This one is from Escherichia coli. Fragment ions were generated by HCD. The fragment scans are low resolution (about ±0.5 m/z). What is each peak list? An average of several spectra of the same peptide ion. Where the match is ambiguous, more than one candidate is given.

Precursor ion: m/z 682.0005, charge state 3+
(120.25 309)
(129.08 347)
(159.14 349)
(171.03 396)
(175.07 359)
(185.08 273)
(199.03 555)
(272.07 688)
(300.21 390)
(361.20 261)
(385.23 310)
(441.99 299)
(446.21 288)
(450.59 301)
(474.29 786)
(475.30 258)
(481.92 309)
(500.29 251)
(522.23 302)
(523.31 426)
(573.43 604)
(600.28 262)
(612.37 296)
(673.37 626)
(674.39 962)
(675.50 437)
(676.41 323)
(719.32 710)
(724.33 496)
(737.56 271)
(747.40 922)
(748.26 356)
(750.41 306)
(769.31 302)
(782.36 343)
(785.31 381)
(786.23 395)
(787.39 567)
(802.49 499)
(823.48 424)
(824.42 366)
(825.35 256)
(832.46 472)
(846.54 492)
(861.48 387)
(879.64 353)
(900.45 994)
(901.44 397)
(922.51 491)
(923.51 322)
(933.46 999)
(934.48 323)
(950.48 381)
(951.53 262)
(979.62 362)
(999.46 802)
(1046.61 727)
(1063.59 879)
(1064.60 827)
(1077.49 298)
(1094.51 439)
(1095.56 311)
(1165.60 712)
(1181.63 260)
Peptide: ETEDKLYTDFQTVLEGR (high)
PTMs: none | Chemical formula: C89H138N22O33 | Calculated monoisotopic mass: 2042.9797 Da | Intensity explained: 21% | From protein: ABC transporter ATP-binding/permease protein YojI (yojI, P33941) | Location: 180-196 | Residues whose order the peaks leave open: E1-Y7, T8-F10, E15-G16
Annotation: immonium F (120.25), y1 (175.07), y3 (361.20), y4 (474.29), y5 (573.43), y6 (674.39), y6 M+1 (675.50), b13 2+ (786.23), y7 (802.49), b7-H2O (861.48), b9-H2O (1077.49), y10 (1165.60)